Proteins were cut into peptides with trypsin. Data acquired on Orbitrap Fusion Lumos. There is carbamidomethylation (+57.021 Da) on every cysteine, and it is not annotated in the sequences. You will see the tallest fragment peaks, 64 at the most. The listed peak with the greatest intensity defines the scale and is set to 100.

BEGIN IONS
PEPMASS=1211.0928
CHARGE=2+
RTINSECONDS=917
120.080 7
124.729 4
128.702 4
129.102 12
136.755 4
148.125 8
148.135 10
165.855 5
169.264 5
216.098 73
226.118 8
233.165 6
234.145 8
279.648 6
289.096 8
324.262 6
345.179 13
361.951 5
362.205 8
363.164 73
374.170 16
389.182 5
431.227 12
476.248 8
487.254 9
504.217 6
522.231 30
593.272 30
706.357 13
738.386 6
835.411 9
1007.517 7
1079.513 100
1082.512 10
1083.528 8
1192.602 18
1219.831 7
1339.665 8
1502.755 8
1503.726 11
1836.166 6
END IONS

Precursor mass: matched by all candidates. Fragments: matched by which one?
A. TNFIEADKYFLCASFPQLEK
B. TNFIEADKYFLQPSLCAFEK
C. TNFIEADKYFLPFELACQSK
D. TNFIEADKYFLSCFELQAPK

Answer: C

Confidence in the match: 99%
Fragment matches: F immonium at 120.080 | y1-H2O at 129.102 | b2 at 216.098 | y2 at 234.145 | CQ internal at 289.096 | y3-NH3 at 345.179 | y3 at 362.205 | b3 at 363.164 | PFE internal at 374.170 | b4 at 476.248 | LPFE internal at 487.254 | y4-H2O at 504.217 | y4 at 522.231 | y5 at 593.272 | y6 at 706.357 | y7 at 835.411 | y9 at 1079.513 | b9 at 1082.512 | y10 at 1192.602 | y11 at 1339.665 | y12 at 1502.755